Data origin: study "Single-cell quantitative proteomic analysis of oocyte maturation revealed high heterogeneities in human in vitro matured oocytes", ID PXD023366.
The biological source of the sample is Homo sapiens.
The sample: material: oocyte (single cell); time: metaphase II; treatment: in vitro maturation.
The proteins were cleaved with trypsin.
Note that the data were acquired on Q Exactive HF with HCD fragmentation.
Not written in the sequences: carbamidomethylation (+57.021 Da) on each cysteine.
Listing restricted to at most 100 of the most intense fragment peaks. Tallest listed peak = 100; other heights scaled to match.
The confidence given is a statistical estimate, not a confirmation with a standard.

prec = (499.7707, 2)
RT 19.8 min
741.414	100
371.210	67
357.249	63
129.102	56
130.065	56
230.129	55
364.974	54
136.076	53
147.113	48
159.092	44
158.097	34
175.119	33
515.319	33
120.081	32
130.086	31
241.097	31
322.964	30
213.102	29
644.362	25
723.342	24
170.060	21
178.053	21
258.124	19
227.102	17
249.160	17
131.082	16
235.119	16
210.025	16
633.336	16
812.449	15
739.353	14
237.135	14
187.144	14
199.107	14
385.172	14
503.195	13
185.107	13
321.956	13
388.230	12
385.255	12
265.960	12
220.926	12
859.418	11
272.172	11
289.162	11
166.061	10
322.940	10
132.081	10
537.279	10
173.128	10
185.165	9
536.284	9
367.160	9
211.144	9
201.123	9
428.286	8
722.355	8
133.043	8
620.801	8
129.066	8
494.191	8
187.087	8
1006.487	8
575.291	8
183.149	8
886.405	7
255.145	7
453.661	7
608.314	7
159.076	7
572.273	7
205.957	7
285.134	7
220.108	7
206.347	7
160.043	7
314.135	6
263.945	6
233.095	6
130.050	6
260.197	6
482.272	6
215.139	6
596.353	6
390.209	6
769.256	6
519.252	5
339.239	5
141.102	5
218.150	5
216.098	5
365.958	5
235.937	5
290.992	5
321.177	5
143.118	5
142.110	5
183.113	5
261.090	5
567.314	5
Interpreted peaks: y1 at 147.113; y2 at 260.197; y3 at 357.249; y4 at 428.286; y5 at 515.319; y6 at 644.362; y7 at 741.414; y7^2 at 371.210; y8 at 812.449; b2 at 258.124; y1-H2O at 129.102; y1-NH3 at 130.086; y3-H2O at 339.239; y5-H2O^2 at 249.160; a2 at 230.129; int(PES) at 314.135; int(APES) at 385.172; W immonium at 159.092
Top hit: WAPESAPLK
Reliability: 99%
Modified residues: none
Formula: C47H71N11O13
Calculated mass: 997.5233 Da
Precursor mass error: +3.6 ppm
Bond coverage: 8 of 8
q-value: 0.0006
Measured neutral mass: 997.527 Da
Cleavage: one end was not made by the enzyme
Residues whose order the peaks leave open: none